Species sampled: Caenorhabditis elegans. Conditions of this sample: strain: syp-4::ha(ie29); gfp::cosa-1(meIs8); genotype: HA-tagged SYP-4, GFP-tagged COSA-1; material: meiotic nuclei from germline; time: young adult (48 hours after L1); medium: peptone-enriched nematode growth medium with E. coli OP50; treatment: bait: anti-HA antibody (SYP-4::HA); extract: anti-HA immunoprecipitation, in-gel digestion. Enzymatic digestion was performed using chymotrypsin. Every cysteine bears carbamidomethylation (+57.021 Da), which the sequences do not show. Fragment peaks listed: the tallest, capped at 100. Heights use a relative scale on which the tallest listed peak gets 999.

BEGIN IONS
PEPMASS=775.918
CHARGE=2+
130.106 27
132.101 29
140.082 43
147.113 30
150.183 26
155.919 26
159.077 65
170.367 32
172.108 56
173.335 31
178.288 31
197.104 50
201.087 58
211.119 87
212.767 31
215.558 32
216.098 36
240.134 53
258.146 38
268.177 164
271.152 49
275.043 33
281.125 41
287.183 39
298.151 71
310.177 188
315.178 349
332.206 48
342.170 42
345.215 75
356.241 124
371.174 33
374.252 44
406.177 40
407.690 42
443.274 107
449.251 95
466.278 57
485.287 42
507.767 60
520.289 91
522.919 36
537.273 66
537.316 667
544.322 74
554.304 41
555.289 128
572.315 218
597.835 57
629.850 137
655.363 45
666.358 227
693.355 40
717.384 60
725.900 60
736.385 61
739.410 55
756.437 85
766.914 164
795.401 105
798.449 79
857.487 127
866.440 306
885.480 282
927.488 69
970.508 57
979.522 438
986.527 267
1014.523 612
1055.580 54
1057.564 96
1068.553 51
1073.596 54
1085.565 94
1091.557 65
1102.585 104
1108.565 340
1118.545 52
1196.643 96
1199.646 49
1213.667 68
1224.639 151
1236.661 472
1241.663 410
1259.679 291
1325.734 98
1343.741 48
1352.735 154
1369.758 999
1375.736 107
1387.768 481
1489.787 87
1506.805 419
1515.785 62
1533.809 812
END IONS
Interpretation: TGRKEIAEEARKY (0.99)
Monoisotopic mass: 1549.8213 Da | Share of listed intensity explained: 63% | Bonds covered: 11 of 12 | From protein: Probable aconitate hydratase, mitochondrial (aco-2, P34455) | Taxon: Caenorhabditis elegans | Measured neutral mass: 1549.821 Da | Specificity: one end was not made by the enzyme | Residues whose order the peaks leave open: T1-G2
Fragment annotation: 310.177: y2+; 466.278: y3+; 537.316: y4+; 666.358: y5+; 795.401: y6+; 866.440: y7+; 979.522: y8+; 1108.565: y9+; 1236.661: y10+; 159.077: b2+; 315.178: b3+; 443.274: b4+; 572.315: b5+; 756.437: b7+; 885.480: b8+; 1014.523: b9+; 507.767: b9++; 1085.565: b10+; 1241.663: b11+; 1369.758: b12+; 449.251: y3-NH3+; 520.289: y4-NH3+; 1375.736: y11-NH3+; 298.151: b3-NH3+; 554.304: b5-H2O+; 555.289: b5-NH3+; 739.410: b7-NH3+; 1224.639: b11-NH3+; 1352.735: b12-NH3+; 287.183: a3+; 544.322: a5+; 857.487: a8+; 986.527: a9+; 1057.564: a10+; 1213.667: a11+; 766.914: parent-H2O++; 201.087: internal AE; 240.134: internal KE-H2O; 258.146: internal KE; 356.241: internal ARK; 485.287: internal EARK